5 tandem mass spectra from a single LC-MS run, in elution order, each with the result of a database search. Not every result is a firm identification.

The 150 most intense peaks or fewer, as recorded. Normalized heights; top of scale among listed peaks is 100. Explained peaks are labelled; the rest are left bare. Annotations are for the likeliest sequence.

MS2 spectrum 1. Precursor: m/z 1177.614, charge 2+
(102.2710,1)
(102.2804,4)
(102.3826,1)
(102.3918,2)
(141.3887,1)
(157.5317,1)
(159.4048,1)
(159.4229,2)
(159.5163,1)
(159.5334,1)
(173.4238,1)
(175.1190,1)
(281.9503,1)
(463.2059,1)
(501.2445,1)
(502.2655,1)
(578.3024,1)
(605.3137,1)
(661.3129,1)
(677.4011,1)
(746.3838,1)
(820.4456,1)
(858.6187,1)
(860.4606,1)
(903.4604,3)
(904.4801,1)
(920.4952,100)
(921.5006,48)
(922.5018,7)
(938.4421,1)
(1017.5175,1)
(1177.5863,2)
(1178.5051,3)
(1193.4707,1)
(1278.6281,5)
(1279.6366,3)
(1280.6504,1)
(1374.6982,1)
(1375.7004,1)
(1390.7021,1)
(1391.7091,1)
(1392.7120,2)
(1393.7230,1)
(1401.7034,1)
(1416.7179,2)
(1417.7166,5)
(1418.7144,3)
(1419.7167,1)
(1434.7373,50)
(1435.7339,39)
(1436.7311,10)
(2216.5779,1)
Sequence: no reliable match

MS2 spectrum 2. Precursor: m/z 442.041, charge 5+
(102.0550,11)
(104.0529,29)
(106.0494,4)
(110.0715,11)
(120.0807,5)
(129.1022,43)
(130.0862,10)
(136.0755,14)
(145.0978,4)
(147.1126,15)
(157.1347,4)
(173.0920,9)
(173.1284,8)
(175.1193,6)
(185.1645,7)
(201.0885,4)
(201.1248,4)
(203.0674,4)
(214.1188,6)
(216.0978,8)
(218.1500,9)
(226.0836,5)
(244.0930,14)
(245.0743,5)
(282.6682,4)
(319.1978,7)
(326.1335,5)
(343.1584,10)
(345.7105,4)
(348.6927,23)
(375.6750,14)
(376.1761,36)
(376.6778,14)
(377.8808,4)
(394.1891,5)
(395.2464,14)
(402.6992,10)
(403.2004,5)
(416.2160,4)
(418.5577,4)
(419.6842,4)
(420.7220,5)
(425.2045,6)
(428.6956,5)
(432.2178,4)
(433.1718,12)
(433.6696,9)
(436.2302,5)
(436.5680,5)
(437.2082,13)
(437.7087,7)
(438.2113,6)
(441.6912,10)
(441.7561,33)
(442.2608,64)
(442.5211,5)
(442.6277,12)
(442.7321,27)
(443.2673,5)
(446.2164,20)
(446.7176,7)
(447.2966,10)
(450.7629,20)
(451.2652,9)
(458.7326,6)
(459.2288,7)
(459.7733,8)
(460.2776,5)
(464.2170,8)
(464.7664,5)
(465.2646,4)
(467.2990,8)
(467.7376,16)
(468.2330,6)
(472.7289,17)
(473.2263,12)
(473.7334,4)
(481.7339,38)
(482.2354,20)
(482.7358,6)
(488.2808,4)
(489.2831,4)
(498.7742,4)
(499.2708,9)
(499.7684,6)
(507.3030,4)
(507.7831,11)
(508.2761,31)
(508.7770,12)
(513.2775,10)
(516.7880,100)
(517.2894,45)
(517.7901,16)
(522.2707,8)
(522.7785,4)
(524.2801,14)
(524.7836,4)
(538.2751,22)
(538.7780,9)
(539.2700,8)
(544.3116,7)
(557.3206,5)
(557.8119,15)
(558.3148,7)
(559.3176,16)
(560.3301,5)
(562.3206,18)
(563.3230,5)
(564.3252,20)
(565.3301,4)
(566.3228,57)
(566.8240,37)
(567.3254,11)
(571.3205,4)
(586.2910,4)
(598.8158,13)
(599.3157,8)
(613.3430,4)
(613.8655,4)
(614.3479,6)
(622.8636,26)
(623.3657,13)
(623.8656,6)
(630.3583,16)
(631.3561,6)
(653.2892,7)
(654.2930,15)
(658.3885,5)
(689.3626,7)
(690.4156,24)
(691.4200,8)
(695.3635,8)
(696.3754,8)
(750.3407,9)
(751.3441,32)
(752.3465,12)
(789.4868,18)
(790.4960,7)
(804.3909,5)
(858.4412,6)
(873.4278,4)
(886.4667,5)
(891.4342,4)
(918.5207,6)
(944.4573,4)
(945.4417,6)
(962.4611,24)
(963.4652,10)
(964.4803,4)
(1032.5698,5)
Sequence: no reliable match

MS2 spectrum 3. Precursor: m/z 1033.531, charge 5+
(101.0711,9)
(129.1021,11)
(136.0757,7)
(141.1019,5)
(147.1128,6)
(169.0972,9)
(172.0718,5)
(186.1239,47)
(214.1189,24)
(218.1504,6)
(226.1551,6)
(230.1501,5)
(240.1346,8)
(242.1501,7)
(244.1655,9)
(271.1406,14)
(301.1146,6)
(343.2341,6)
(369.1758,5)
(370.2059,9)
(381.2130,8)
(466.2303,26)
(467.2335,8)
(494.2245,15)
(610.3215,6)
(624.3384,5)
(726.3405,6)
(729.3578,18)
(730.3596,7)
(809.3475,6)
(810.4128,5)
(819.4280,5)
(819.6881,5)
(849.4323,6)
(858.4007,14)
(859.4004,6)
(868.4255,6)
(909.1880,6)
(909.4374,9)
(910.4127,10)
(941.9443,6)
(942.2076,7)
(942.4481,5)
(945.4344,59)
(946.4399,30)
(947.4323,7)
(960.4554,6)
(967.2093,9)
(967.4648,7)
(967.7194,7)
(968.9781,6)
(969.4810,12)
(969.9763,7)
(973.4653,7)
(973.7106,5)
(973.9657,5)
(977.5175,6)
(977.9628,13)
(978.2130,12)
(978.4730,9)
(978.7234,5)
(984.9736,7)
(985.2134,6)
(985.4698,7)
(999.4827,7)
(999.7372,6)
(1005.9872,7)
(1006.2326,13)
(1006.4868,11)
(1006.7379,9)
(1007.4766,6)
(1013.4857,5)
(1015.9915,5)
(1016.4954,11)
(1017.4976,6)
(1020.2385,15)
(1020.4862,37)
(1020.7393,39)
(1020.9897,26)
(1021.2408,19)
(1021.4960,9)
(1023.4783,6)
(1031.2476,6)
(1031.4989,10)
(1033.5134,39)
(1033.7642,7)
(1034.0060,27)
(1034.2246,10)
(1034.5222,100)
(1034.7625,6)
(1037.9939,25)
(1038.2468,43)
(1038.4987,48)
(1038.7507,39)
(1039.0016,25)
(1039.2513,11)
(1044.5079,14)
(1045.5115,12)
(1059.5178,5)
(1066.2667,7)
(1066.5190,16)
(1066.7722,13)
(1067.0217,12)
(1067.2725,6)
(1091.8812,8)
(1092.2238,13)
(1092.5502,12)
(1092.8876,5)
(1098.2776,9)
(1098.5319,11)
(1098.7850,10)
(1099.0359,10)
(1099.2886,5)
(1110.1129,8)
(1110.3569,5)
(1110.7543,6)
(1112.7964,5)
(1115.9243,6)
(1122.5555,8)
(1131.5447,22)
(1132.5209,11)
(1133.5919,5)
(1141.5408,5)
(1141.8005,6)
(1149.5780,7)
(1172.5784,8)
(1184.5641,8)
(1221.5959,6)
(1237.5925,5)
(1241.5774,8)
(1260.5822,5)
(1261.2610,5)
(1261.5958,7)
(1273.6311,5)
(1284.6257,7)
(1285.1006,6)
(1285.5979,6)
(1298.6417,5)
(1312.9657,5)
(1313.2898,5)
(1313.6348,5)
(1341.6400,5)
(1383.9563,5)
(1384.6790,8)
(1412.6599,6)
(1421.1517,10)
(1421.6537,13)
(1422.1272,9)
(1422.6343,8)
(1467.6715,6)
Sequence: no confident match

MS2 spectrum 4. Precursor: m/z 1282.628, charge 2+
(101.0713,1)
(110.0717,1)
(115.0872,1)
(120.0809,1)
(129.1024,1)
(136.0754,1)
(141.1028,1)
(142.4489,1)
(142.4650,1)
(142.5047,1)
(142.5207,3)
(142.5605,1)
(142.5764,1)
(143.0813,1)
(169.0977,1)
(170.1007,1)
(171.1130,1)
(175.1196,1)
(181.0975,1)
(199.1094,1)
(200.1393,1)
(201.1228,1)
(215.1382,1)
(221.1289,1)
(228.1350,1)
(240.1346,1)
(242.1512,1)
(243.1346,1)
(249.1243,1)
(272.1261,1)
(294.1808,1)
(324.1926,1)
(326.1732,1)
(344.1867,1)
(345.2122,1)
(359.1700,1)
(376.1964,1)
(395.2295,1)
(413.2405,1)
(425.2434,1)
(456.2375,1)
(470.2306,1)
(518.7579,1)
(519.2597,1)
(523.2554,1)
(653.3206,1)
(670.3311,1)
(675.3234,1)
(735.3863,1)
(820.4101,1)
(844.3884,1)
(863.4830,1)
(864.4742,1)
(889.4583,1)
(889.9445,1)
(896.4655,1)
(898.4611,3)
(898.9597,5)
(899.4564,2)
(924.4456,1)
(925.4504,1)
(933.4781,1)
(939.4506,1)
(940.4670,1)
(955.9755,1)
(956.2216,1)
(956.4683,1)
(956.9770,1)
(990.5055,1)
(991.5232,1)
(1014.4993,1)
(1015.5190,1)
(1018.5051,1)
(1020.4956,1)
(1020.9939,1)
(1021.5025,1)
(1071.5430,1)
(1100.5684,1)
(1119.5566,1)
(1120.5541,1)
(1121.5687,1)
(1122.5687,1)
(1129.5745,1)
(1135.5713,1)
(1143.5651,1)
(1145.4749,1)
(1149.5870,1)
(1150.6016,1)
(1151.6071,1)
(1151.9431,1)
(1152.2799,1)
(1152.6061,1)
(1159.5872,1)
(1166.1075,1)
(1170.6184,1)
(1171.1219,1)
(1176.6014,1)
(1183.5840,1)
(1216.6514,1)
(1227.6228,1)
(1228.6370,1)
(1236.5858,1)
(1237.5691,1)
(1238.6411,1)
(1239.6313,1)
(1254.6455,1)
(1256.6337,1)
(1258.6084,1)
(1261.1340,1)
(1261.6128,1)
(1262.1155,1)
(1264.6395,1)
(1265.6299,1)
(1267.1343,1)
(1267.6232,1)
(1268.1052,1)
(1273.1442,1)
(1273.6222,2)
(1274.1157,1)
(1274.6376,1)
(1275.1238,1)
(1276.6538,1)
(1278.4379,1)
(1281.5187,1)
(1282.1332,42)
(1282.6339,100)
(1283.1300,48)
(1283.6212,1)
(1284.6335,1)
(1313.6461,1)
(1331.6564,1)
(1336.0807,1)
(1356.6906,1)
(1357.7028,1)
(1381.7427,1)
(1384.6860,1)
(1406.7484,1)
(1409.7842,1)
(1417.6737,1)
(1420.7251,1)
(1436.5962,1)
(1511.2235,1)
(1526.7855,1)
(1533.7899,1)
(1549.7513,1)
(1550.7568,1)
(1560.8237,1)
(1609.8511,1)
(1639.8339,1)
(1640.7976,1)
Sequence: none found

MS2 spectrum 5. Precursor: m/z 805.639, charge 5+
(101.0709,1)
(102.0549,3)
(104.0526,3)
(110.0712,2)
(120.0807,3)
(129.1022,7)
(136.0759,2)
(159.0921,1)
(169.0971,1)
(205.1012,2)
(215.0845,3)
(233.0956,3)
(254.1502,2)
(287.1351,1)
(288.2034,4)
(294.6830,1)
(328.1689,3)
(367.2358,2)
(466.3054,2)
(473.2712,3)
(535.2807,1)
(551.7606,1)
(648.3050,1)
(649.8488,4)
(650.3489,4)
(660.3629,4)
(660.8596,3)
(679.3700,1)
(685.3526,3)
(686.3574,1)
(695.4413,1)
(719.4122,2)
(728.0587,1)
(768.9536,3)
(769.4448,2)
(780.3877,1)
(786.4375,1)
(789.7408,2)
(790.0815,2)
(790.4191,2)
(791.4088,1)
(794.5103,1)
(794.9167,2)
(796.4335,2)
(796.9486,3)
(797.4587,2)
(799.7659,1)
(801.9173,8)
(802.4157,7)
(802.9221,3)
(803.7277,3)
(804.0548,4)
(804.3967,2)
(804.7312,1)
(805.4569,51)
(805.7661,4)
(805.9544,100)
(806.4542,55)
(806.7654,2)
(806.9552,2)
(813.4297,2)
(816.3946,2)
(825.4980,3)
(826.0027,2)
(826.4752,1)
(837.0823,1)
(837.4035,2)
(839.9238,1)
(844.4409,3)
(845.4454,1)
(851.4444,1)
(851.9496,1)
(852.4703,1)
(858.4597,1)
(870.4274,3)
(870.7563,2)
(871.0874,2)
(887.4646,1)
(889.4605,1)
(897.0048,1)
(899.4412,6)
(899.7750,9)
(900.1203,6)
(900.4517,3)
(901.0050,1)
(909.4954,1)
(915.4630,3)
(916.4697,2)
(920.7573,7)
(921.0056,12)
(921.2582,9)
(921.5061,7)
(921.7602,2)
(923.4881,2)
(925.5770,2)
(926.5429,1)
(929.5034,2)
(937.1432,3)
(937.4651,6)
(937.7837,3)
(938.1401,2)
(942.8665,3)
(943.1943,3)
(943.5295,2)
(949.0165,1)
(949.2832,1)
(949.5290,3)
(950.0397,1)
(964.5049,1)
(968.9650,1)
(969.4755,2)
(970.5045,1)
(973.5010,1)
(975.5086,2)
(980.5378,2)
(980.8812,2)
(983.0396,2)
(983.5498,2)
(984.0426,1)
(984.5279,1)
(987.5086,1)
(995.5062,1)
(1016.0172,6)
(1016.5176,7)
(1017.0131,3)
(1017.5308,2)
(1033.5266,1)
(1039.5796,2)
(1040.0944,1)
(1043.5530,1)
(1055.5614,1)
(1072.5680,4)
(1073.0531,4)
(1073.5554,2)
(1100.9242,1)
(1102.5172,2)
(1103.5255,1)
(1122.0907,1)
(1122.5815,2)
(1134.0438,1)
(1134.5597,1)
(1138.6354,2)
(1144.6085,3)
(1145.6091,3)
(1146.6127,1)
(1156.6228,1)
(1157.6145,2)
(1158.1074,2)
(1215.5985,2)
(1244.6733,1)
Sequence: unknown

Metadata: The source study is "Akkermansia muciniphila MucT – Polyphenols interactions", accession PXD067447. Sample: Akkermansia muciniphila ATCC BAA-835. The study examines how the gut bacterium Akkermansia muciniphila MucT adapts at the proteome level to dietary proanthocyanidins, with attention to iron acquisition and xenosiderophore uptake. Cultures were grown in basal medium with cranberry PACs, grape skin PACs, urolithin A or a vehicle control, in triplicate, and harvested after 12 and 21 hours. Conditions of this sample: strain: MucT (ATCC BAA-835); material: cells; medium: basal medium; treatment: vehicle control; time: 12 h. Protease: trypsin. Instrument: Orbitrap Exploris 480, HCD.